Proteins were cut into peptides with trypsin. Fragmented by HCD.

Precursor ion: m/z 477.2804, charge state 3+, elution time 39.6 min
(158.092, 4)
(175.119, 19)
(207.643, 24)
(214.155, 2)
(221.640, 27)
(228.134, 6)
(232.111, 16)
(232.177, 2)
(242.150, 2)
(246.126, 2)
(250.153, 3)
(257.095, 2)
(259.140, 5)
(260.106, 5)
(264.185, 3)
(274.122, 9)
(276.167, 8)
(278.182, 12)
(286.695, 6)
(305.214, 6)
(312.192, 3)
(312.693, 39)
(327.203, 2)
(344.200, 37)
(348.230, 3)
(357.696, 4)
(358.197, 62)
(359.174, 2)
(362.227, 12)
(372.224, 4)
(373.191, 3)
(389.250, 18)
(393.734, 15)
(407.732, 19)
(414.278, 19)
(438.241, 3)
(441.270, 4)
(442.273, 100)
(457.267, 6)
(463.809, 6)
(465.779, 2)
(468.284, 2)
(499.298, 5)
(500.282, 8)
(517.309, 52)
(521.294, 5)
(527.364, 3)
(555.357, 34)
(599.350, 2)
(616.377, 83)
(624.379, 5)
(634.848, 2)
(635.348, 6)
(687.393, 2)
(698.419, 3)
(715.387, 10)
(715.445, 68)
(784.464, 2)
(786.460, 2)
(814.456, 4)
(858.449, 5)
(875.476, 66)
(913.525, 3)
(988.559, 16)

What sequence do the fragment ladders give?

The uncharged mass of the precursor at m/z 477.2804 (3+) is 1428.819 Da.

Here is the y series, read from the C-terminus and starting from water plus a proton (19.018):
y1 175.119: +156.101 = R
y2 276.167: +101.048 = T
y3 389.250: +113.083 = L/I
y4 517.309: +128.059 = Q
y5 616.377: +99.068 = V
y6 715.445: +99.068 = V
y7 875.476: +160.031 = C(+57.02)
y8 988.559: +113.083 = L/I
How far from the last y ion to MH+? 441.27 = H with the terminal +304.21

From the N-terminus, the b series, with one proton (1.007) as its origin:
b1 442.273: +441.266 = H with the terminal +304.21
b2 555.357: +113.084 = L/I
b3 715.387: +160.030 = C(+57.02)
b4 814.456: +99.069 = V
b5 913.525: +99.069 = V

The spectrum matches (+304.21)-HLC(+57.02)VVQLTR, whose calculated mass is 1428.820 Da. Caveat: nothing in these steps tells L from I.

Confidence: high
Annotation: y1-NH3 (158.092); y1 (175.119); int QL-CO (214.155); b1++ (221.640); int VQ (228.134); int C(+57.02)V-CO (232.111); int QL (242.150); int LC(+57.02)-CO (246.126); y4-H2O++ (250.153); y2-NH3 (259.140); int C(+57.02)V (260.106); int LC(+57.02) (274.122); y2 (276.167); b2++ (278.182); whole tag (305.214); int VVQ (327.203); b3++ (358.197); int C(+57.02)VV (359.174); y3-NH3 (372.224); int LC(+57.02)V (373.191); y3 (389.250); b4++ (407.732); a1 (414.278); y7++ (438.241); b1 (442.273); b5++ (457.267); y4-H2O (499.298); y4-NH3 (500.282); y4 (517.309); b6++ (521.294); a2 (527.364); b2 (555.357); y5-NH3 (599.350); y5 (616.377); a3 (687.393); y6-NH3 (698.419); b3 (715.387); y6 (715.445); a4 (786.460); b4 (814.456); y7-NH3 (858.449); y7 (875.476); b5 (913.525); y8 (988.559)